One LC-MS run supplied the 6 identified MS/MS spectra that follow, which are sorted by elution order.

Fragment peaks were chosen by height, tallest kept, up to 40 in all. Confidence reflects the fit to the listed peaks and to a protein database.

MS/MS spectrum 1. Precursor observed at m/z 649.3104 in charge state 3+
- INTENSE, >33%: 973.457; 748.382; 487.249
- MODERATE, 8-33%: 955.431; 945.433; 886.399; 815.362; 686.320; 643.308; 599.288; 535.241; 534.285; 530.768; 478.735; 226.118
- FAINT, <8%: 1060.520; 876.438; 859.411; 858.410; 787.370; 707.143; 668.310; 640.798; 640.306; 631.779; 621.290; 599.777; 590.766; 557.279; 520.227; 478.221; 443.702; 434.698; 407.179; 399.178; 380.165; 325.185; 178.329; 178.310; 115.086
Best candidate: ERANGASEASPQVN(+0.98)GSGSVK
Probability correct: 0.85
Other possibilities: none found
Precursor mass error: -2.2 ppm
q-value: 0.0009
Measured neutral mass: 1944.909 Da
Fragment annotation: {"internal PQ": 226.118, "internal PQV": 325.185, "b8-H2O^2": 399.178, "b9-H2O^2": 434.698, "b9^2": 443.702, "y10-NH3^2": 478.735, "y10^2": 487.249, "y11^2": 530.768, "y6": 534.285, "y12-H2O^2": 557.279, "b12-H2O^2": 590.766, "b6": 599.288, "b12^2": 599.777, "b13-H2O^2": 640.306, "b13-NH3^2": 640.798, "prec-H2O^3": 643.308, "b7-H2O": 668.310, "b7": 686.320, "y8": 748.382, "a8": 787.370, "b8": 815.362, "a9": 858.410, "y9-NH3": 859.411, "y9": 876.438, "b9": 886.399, "prec^2": 973.457, "y11": 1060.520}

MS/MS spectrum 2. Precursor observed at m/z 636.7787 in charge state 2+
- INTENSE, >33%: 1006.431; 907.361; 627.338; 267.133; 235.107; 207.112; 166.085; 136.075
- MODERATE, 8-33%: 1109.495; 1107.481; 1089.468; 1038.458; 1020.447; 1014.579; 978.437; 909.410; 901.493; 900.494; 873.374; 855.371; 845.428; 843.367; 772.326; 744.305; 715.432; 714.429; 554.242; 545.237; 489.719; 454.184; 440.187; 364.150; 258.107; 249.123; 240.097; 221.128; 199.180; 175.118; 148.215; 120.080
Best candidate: YAEQDHYVTF
Probability correct: 0.99
Other possibilities: none found
Precursor mass error: -2.4 ppm
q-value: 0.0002
Measured neutral mass: 1271.543 Da
Fragment annotation: {"Imm-F": 120.080, "Imm-Y": 136.075, "y1": 166.085, "a2": 207.112, "b2": 235.107, "internal EQ-H2O": 240.097, "y2-H2O": 249.123, "internal EQ": 258.107, "y2": 267.133, "b3": 364.150, "b7^2": 454.184, "b9-H2O^2": 545.237, "b9^2": 554.242, "b6": 744.305, "b7": 907.361, "y7": 909.410, "a8": 978.437, "b8": 1006.431, "y8-H2O": 1020.447, "y8": 1038.458, "b9-H2O": 1089.468, "b9": 1107.481, "y9": 1109.495}

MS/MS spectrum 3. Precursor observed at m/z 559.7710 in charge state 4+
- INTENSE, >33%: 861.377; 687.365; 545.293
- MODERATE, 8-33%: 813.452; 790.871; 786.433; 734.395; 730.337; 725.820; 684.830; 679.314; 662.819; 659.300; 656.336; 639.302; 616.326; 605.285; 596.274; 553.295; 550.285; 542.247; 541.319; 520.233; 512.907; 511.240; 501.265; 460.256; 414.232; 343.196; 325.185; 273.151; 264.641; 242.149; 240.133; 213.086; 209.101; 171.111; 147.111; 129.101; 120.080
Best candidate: LGATANQPDAGLSTEVAAPETAK and an aluminium ion in place of three protons (+23.958 Da), position not fixed by the fragments
Probability correct: 0.90
Other possibilities: none found
Measured neutral mass: 2235.055 Da
Fragment annotation: {"y1-H2O": 129.101, "y1": 147.111, "b2": 171.111, "internal PD": 213.086, "internal AAP": 240.133, "b3": 242.149, "y5-NH3^2": 264.641, "y5^2": 273.151, "b4-H2O": 325.185, "b4": 343.196, "b5": 414.232, "y5": 545.293, "y6": 616.326, "b7-NH3": 639.302, "b7": 656.336, "y14^2": 684.830, "y7": 687.365, "y8": 786.433, "y16^2": 790.871}

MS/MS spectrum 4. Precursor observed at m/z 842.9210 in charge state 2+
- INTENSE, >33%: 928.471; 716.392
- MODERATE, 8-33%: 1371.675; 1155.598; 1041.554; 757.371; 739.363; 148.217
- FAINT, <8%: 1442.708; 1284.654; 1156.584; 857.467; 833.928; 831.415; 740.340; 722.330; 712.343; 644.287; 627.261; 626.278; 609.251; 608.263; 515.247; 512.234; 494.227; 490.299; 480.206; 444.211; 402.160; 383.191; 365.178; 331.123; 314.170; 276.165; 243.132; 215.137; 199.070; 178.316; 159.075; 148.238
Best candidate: ELASQ(+0.98)NLPDPETITR
Probability correct: 0.95
Other possibilities: none found
Precursor mass error: -2.4 ppm
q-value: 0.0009
Measured neutral mass: 1683.827 Da
Fragment annotation: {"internal AS": 159.075, "a2": 215.137, "b2": 243.132, "y2": 276.165, "b3": 314.170, "internal SQ(+0.98)N": 331.123, "b4-H2O": 383.191, "internal ASQ(+0.98)N": 402.160, "internal SQ(+0.98)NL": 444.211, "y4": 490.299, "b5-H2O": 512.234, "b6-H2O": 626.278, "b6-NH3": 627.261, "b6": 644.287, "y6": 716.392, "b7-H2O": 739.363, "b7-NH3": 740.340, "b7": 757.371, "y7": 831.415, "y8": 928.471, "y9": 1041.554, "y10": 1155.598, "y12": 1371.675, "y13": 1442.708}

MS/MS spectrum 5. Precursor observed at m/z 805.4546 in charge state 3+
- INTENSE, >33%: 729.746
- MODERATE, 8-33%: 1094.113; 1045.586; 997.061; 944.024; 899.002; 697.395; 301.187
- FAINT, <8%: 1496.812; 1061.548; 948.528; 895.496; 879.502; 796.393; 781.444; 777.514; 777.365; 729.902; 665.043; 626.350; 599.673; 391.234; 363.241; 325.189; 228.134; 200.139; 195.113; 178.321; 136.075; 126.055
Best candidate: NIPPPVPGATGPRPLPAGVPVEPGK
Probability correct: 0.90
Other possibilities: none found
Precursor mass error: -2.6 ppm
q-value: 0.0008
Measured neutral mass: 2413.342 Da
Fragment annotation: {"internal PP": 195.113, "a2": 200.139, "b2": 228.134, "y3": 301.187, "b3": 325.189, "internal PPPV": 391.234, "y6": 626.350, "b7-H2O": 697.395, "y23^3": 729.746, "b16^2": 781.444, "y19^2": 899.002, "y20^2": 948.528, "y21^2": 997.061, "y22^2": 1045.586, "y23^2": 1094.113}

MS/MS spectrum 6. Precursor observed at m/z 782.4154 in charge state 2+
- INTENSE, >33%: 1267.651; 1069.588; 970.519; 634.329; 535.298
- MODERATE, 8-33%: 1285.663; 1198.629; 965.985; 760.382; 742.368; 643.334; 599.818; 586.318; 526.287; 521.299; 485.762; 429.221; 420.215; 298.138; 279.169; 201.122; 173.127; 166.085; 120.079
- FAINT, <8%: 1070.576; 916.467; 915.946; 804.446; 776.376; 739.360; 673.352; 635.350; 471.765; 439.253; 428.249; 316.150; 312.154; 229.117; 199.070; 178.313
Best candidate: KGEISASSPLVESLF
Probability correct: 0.99
Other possibilities: none found
Precursor mass error: -1.9 ppm
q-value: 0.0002
Measured neutral mass: 1562.816 Da
Fragment annotation: {"Imm-F": 120.079, "y1": 166.085, "internal IS-CO": 173.127, "internal IS": 201.122, "internal VE": 229.117, "y2": 279.169, "b3-NH3": 298.138, "internal VES": 316.150, "b9-H2O^2": 420.215, "b4": 428.249, "b9^2": 429.221, "internal PLVE": 439.253, "b10^2": 485.762, "b11-H2O^2": 526.287, "b11^2": 535.298, "b6": 586.318, "b12^2": 599.818, "b13-H2O^2": 634.329, "b13^2": 643.334, "b7": 673.352, "b8-H2O": 742.368, "b8": 760.382, "y7": 804.446, "b10": 970.519, "b11": 1069.588, "b12": 1198.629, "b13-H2O": 1267.651, "b13": 1285.663}

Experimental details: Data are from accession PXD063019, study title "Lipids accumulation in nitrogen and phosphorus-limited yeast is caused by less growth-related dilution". Organisms in this study: Yarrowia lipolytica and Rhodotorula toruloides. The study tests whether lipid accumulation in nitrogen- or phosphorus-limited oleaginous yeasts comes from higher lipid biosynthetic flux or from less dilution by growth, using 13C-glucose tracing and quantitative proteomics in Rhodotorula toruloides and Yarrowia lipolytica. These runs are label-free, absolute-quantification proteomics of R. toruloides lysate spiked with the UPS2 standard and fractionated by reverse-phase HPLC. Sample details: strain: IFO0880; material: cells; method: label-free data-dependent acquisition, Orbitrap Fusion Lumos. Digested with trypsin. Method used for fragmentation: HCD.